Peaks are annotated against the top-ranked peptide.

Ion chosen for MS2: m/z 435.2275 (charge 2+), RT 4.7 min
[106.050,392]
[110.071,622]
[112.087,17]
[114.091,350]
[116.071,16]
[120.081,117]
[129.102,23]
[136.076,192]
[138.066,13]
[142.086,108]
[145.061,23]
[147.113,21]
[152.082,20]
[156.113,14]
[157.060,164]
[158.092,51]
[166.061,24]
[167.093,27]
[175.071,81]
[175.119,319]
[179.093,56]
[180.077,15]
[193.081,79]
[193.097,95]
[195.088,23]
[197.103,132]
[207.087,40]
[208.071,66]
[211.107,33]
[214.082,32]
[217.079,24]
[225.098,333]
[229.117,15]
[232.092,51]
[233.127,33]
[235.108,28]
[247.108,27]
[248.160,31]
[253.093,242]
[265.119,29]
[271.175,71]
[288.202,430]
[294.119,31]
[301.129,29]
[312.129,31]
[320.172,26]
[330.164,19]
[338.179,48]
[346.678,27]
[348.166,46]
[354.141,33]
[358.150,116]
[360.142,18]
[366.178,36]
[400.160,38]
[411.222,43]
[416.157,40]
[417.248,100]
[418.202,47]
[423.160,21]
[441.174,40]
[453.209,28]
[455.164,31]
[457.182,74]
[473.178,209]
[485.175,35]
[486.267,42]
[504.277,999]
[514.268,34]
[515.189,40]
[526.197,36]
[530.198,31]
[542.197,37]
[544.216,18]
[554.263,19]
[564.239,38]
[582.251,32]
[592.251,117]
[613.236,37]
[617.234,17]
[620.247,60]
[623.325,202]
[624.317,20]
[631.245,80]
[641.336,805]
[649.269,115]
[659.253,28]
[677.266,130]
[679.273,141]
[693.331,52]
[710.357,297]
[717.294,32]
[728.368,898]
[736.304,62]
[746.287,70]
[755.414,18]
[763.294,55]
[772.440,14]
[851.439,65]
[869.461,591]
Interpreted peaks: y1 (175.119), y2 (288.202), y3 (417.248), y4 (504.277), y5 (641.336), y6 (728.368), b1 (142.086), b2 (229.117), b3 (366.178), b4 (453.209), b5 (582.251), y1-NH3 (158.092), y2-NH3 (271.175), y4-H2O (486.267), y5-H2O (623.325), y6-H2O (710.357), b2-H2O (211.107), b5-H2O (564.239), a1 (114.091), a3 (338.179), internal-SH-CO (197.103), internal-SH-H2O (207.087), internal-SH (225.098), internal-SHS-H2O (294.119), internal-SHS (312.129), internal-SEL (330.164), internal-HSE (354.141), internal-SHSE (441.174), immonium H (110.071), immonium R-NH3 (112.087)
Peptide: [+42.0106]-VSHSELR 0.99
Modified residues: acetylation on the N-terminus
Molecular formula: C36H60N12O13
Explained intensity: 57%
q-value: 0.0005
Order not shown by the fragments: none

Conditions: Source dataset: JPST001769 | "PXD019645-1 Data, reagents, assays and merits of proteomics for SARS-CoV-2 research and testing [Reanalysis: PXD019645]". Protease: trypsin. Analysis was carried out on Orbitrap Fusion Lumos.